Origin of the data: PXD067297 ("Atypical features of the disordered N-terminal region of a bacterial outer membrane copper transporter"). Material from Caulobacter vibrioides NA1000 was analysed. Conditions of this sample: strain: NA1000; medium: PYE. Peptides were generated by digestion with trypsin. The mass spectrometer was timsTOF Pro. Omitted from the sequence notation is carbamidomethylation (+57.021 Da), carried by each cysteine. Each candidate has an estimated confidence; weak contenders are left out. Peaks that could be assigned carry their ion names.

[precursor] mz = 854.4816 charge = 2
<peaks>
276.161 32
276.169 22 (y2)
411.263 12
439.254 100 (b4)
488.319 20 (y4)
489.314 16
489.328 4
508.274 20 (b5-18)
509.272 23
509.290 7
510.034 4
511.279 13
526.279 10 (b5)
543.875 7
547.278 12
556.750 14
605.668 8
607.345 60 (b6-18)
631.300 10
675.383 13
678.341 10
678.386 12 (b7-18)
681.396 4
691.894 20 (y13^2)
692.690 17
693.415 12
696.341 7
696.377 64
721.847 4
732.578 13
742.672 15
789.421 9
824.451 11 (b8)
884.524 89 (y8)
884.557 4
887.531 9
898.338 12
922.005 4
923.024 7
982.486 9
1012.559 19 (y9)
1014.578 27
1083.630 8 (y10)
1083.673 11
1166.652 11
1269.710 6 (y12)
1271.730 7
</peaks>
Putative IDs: {"(pyro)-QLTLSVAQPIADVITR": "99%"}
PTMs: cyclisation to pyroglutamate on the N-terminus | Mass error: -4.7 ppm | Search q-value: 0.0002 | Source protein: ATP synthase gamma chain (atpG, B8H5I1) | Precursor neutral mass: 1706.949 Da | Order taken from the database: Q1-T3, P9-D12, V13-I14, T15-R16